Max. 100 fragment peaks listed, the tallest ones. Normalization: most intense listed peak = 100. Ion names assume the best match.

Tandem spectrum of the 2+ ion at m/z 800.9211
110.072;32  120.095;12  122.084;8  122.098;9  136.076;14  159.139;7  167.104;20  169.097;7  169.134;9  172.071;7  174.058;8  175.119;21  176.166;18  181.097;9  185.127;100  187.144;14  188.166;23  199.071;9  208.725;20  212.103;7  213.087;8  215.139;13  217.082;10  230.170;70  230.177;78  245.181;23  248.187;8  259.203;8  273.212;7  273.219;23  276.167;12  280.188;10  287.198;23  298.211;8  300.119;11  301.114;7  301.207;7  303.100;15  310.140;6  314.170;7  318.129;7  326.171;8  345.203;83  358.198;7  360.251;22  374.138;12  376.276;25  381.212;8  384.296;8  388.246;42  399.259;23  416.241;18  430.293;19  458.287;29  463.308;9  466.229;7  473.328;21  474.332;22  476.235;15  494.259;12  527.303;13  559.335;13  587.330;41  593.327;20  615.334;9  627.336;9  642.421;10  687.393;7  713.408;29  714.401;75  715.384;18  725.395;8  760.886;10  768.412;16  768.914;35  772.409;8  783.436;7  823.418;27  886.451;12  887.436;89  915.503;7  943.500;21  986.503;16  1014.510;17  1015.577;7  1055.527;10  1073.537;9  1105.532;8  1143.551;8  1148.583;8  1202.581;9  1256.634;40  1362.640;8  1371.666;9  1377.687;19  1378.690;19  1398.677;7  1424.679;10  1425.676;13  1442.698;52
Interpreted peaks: 376.276 [y1], 1014.510 [y6], 1143.551 [y7], 1256.634 [y8], 345.203 [b1], 458.287 [b2], 587.330 [b3], 430.293 [a2], 559.335 [a3], 110.072 [imm. H], 230.170 [tag ion]
Ranking:
1. (+229.16)-DLEDHRDDK(+229.16) | moderate, 80%
2. other | very weak, 20%
Observed mass: 1599.828 Da

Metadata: Organism of origin: Homo sapiens. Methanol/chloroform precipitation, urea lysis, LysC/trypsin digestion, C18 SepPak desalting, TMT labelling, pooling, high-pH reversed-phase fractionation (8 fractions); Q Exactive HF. Experimental condition: run type: fraction series; material: cells; fraction: 1. Digest: trypsin. MS/MS on Q Exactive HF, fragmentation by HCD.